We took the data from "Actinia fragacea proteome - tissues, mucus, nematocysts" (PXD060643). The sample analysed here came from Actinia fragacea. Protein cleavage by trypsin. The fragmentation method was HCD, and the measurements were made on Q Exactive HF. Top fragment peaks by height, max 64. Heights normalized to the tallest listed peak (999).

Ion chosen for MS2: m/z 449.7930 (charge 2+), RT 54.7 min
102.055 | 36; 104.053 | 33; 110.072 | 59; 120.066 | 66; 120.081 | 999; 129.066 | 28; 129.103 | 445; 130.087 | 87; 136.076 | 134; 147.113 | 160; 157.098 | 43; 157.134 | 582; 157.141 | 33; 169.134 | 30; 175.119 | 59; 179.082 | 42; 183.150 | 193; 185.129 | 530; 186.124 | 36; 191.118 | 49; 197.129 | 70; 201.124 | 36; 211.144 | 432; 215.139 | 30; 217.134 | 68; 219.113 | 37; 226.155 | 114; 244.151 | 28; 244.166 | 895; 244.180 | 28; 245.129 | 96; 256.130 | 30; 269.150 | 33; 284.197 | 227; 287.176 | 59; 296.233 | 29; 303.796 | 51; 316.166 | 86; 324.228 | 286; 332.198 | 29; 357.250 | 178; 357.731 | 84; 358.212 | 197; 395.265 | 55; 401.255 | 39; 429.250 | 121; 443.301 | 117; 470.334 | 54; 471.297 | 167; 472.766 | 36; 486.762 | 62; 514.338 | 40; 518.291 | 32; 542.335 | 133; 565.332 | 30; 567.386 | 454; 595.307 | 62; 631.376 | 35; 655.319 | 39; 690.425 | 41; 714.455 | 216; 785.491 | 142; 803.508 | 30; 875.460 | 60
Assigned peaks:
y1: 147.113
y2: 244.166
y3: 357.250
y4: 470.334
y5: 567.386
y5 2+: 284.197
y6: 714.455
y6 2+: 357.731
y7: 785.491
b2: 185.129
b3: 332.198
b4: 429.250
b5: 542.335
y1-H2O: 129.103
y1-NH3: 130.087
y2-H2O: 226.155
a2: 157.134
a4: 401.255
a5: 514.338
int(PI-CO): 183.150
int(AF-CO): 191.118
int(PI): 211.144
int(FP-CO): 217.134
int(AF): 219.113
int(FP): 245.129
int(AFP): 316.166
int(PII): 324.228
int(FPI): 358.212
int(FPII): 471.297
imm. F: 120.081
Candidate sequences:
#1 IAFPIIPK, probability 99%
Mods: none | Formula: C46H75N9O9 | Calculated monoisotopic mass: 897.5688 Da | Explained intensity: 82% | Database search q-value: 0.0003 | Protein: CD109 antigen (LOC116299474, A0A6P8I7L3) | Protein positions: 845-852 | Precursor neutral mass: 897.571 Da | Cleavage: one end was not made by the enzyme